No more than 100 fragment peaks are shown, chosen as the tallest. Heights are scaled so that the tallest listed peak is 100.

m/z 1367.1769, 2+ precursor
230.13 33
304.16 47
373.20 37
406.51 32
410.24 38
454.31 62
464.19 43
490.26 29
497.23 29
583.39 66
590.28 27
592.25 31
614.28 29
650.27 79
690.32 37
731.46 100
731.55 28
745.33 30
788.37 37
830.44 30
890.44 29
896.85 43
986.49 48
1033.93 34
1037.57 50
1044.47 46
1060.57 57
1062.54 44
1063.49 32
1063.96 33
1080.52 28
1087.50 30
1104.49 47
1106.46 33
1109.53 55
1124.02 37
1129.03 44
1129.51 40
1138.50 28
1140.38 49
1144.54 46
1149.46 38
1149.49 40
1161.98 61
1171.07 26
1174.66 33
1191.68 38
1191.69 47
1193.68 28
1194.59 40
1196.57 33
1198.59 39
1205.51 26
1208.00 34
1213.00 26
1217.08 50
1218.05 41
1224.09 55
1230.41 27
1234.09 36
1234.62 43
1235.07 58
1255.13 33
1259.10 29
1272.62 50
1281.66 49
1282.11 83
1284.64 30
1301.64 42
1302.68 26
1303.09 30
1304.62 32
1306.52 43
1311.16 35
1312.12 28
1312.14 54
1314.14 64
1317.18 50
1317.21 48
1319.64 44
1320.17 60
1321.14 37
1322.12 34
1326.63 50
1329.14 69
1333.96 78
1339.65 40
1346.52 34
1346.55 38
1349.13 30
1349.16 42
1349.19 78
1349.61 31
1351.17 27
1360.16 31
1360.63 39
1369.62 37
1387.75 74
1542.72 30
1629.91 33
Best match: no peptide assigned

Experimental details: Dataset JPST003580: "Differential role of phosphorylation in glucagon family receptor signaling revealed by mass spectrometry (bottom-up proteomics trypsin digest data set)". In terms of species, the sample is from Homo sapiens. Protein digestion was performed with trypsin.